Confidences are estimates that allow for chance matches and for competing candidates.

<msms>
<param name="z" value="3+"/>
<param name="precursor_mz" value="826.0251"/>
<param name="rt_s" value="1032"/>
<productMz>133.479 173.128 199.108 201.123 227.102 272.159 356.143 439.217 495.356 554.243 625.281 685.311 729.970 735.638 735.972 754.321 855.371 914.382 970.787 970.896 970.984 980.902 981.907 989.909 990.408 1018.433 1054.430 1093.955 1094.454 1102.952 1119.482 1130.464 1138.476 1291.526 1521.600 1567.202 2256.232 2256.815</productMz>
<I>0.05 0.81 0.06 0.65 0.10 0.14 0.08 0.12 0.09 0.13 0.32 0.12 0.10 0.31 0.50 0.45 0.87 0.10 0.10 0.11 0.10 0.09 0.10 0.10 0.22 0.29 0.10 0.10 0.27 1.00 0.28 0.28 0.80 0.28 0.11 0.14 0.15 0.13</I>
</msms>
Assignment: TVAPEESNKNDGDTYTEADYEK [0.99]
Mods: none; Formula: C103H154N26O45; Calculated monoisotopic mass: 2475.0561 Da; Share of listed intensity explained: 81%; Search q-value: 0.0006; Order taken from the database: T1-V2, E6-D11, G12-D13, Y20-K22
Peak identities: {"173.128": "a2", "199.108": "internal PE-28", "201.123": "b2", "227.102": "internal PE", "272.159": "b3", "356.143": "internal PEE", "439.217": "y3", "554.243": "y4", "625.281": "y5", "685.311": "internal PEESNK", "735.638": "y19^3+", "735.972": "y19^3+ 13C", "754.321": "y6", "855.371": "y7", "980.902": "y17-18^2+", "989.909": "y17^2+", "990.408": "y17^2+ 13C", "1018.433": "y8", "1054.430": "y18^2+", "1093.955": "y19-18^2+", "1102.952": "y19^2+", "1119.482": "y9", "1138.476": "y20^2+", "1291.526": "y11"}

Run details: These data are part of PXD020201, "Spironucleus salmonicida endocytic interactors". The origin of the sample is Spironucleus salmonicida. Protease: trypsin. Which instrument? Orbitrap Fusion Lumos.